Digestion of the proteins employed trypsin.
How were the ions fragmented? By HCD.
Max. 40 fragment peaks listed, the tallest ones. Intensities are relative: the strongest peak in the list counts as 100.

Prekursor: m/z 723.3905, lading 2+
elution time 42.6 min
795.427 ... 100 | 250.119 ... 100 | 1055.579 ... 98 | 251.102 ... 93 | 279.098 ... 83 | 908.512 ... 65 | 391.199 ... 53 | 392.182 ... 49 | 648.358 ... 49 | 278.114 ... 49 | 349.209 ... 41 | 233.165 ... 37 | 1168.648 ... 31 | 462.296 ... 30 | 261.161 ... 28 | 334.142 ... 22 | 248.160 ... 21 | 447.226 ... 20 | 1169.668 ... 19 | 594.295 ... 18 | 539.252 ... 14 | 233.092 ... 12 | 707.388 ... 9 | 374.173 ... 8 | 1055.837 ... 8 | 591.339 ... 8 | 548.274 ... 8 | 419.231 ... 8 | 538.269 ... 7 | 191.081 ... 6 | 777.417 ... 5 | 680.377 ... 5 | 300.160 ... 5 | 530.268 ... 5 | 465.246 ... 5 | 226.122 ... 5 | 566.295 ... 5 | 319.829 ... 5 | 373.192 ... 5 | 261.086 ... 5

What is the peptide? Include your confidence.
NYIFIFGEITTK
Confidence: 99%

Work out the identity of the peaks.
795.43 → y7
250.12 → a2
1055.58 → y9
908.51 → y8
391.20 → b3
648.36 → y6
278.11 → b2
349.21 → y3
233.17 → int IF-CO
462.30 → y4
261.16 → int IF
334.14 → int FGE
248.16 → y2
447.23 → int IFGE
374.17 → b3-NH3
591.34 → y5
538.27 → b4
777.42 → y7-H2O
373.19 → b3-H2O
261.09 → b2-NH3